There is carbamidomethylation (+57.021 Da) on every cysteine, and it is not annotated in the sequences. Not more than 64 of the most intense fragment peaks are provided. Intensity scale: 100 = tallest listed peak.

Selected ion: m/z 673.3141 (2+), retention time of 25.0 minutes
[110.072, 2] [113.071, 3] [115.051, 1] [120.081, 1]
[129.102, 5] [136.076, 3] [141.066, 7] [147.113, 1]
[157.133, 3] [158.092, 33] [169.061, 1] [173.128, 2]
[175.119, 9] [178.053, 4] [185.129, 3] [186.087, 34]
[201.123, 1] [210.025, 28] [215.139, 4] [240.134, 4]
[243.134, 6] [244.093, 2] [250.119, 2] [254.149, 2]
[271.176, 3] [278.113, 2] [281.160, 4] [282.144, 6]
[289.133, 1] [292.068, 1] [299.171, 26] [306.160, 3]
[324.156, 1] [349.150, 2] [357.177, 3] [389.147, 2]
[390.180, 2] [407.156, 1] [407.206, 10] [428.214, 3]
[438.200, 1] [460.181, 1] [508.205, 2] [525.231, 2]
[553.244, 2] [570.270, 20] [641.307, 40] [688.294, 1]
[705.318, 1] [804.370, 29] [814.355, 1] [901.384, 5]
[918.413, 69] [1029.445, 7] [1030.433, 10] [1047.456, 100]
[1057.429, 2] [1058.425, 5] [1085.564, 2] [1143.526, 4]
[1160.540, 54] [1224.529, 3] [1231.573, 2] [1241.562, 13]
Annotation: 175.119 -> y1; 306.160 -> y2; 407.206 -> y3; 570.270 -> y4; 641.307 -> y5; 804.370 -> y6; 918.413 -> y7; 1047.456 -> y8; 1160.540 -> y9; 1231.573 -> y10; 186.087 -> b2; 299.171 -> b3; 428.214 -> b4; 705.318 -> b6; 289.133 -> y2-NH3; 390.180 -> y3-NH3; 553.244 -> y4-NH3; 901.384 -> y7-NH3; 1029.445 -> y8-H2O; 1030.433 -> y8-NH3; 169.061 -> b2-NH3; 281.160 -> b3-H2O; 282.144 -> b3-NH3; 525.231 -> b5-NH3; 688.294 -> b6-NH3; 158.092 -> a2; 271.176 -> a3; 157.133 -> internal-AL-CO; 185.129 -> internal-AL; 215.139 -> internal-LE-CO; 243.134 -> internal-LE; 244.093 -> internal-EN; 250.119 -> internal-NY-CO; 278.113 -> internal-NY; 349.150 -> internal-NYA; 357.177 -> internal-LEN; 389.147 -> internal-ENY-H2O; 407.156 -> internal-ENY; 136.076 -> immonium Y
Interpretation: NALENYAYTMR, very high
Modifications: none; Chemical formula: C58H88N16O19S; Calculated monoisotopic mass: 1344.6132 Da; Precursor neutral mass: 1344.614 Da; Stretches of unproven order: none

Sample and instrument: Source species: Acanthamoeba castellanii str. Neff. The sample: strain: Neff; material: purified mature cyst walls. Protein cleavage by trypsin.